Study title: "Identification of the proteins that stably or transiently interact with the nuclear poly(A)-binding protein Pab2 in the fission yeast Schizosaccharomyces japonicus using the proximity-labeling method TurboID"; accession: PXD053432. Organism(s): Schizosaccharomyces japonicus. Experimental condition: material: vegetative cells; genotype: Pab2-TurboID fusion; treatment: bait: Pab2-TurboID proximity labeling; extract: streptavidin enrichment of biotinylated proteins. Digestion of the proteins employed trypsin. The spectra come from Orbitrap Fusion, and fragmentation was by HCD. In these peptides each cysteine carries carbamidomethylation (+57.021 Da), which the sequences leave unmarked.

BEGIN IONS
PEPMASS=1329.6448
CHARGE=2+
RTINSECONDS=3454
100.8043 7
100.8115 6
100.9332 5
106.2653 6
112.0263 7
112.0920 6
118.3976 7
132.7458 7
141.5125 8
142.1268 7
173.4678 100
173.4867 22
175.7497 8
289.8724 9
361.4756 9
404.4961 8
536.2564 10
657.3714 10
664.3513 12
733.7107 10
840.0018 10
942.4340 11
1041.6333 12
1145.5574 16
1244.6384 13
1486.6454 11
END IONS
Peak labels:
mz,ion
664.3513,y6
942.4340,y8
1145.5574,b11
1244.6384,b12
Suggested sequence: SSSKPSETDLLVAQCLYDLETSSK 60% or something unlisted 40%